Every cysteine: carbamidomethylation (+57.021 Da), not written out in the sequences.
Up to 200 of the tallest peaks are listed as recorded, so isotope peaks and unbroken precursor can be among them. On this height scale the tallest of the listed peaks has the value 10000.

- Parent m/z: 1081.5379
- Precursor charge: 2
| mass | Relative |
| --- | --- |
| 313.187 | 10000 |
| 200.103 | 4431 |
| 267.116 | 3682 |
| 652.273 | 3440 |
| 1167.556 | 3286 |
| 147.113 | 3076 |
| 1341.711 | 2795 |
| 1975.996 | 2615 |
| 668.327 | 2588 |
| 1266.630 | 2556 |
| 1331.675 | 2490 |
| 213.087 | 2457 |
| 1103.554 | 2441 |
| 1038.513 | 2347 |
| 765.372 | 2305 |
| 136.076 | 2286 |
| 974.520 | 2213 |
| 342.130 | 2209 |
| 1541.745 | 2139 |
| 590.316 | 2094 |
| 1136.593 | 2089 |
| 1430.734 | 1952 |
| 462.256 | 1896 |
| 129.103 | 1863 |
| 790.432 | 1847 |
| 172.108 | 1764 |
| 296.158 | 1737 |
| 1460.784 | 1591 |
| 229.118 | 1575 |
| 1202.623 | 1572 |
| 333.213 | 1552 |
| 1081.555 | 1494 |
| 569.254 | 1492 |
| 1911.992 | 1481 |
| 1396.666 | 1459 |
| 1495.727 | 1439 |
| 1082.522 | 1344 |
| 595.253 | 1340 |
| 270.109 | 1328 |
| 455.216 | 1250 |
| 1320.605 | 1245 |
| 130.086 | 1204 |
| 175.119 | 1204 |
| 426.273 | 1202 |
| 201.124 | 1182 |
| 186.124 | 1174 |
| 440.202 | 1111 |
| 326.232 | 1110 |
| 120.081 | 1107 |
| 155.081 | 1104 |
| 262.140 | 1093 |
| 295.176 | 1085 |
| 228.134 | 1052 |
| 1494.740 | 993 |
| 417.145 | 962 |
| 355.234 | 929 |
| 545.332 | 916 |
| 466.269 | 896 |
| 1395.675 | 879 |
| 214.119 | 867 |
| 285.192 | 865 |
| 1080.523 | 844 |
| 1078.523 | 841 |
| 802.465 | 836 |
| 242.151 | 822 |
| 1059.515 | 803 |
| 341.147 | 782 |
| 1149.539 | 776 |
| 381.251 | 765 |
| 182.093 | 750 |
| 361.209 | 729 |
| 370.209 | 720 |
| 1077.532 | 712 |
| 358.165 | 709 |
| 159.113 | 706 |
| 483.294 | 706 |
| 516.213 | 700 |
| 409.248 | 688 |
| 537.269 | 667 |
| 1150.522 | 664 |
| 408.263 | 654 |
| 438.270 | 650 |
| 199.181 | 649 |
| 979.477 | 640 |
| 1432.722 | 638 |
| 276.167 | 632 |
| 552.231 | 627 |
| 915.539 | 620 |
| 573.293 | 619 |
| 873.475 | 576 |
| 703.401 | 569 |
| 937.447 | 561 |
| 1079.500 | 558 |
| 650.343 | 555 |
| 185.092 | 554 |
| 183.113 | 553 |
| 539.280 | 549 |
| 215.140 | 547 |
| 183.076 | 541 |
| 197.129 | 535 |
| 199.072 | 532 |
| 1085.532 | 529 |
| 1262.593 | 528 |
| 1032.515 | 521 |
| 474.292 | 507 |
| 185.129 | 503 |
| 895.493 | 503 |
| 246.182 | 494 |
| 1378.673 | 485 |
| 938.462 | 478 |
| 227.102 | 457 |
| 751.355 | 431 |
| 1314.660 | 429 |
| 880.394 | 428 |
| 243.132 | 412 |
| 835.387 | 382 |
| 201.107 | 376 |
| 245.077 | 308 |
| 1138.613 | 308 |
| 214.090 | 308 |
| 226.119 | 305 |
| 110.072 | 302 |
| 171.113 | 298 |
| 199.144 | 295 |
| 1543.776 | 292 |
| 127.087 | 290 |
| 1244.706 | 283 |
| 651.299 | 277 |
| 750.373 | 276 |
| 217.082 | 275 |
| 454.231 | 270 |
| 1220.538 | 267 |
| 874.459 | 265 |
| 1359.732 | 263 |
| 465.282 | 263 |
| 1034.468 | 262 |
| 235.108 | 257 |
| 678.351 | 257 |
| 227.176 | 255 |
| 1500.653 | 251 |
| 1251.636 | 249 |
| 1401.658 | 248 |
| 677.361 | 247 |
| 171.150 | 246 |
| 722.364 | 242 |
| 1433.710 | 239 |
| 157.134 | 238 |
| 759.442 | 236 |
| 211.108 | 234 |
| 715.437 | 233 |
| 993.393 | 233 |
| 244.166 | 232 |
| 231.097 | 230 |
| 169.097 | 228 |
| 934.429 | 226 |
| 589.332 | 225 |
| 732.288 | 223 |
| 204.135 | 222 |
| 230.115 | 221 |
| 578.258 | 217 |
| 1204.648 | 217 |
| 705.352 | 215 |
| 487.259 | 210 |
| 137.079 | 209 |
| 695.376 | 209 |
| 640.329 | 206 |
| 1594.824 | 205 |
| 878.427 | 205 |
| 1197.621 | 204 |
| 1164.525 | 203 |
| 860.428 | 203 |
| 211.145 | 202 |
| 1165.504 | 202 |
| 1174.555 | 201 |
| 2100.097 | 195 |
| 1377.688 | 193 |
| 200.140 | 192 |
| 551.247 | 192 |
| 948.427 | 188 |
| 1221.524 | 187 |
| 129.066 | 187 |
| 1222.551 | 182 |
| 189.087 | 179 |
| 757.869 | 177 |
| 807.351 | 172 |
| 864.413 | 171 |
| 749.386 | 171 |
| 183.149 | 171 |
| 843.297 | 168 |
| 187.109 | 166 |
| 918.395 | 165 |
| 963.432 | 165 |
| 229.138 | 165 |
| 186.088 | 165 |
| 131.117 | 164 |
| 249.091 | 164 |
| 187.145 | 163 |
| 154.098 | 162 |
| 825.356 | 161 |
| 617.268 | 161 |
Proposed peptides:
- PDELNVVEVETM[Oxidation]SLQESVK: highly likely, 90%
PTMs: oxidation on M12; Formula: C91H152N22O36S; Calculated mass: 2161.0460 Da; Explained intensity: 36%; Precursor neutral mass: 2161.061 Da
Identified fragments: 147.113 [y1], 246.182 [y2], 333.213 [y3], 462.256 [y4], 590.316 [y5], 703.401 [y6], 790.432 [y7], 1038.513 [y9], 1167.556 [y10], 1266.630 [y11], 1395.675 [y12], 1494.740 [y13], 213.087 [b2], 342.130 [b3], 455.216 [b4], 569.254 [b5], 668.327 [b6], 129.103 [y1-H2O], 130.086 [y1-NH3], 573.293 [y5-NH3], 974.520 [y9-CH4SO], 1103.554 [y10-CH4SO], 1149.539 [y10-H2O], 1150.522 [y10-NH3], 1202.623 [y11-CH4SO], 1331.675 [y12-CH4SO], 1430.734 [y13-CH4SO], 551.247 [b5-H2O], 552.231 [b5-NH3], 651.299 [b6-NH3], 749.386 [b7-H2O], 750.373 [b7-NH3], 878.427 [b8-H2O], 185.092 [a2], 640.329 [a6], 313.187 [internal NVV], 426.273 [internal LNVV], 214.090 [b2 isotope]

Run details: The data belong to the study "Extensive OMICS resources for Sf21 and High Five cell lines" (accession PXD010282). Species in the dataset: Spodoptera frugiperda and Trichoplusia ni. Sample details: strain: Sf21; material: cells; extract: tryptic peptides, high pH reversed-phase prefractionated; method: MaxQuant Andromeda peak list, HCD FTMS. Digestion enzyme: trypsin. Fragment m/z values are singly charged equivalents where a charge could be assigned, and as recorded otherwise.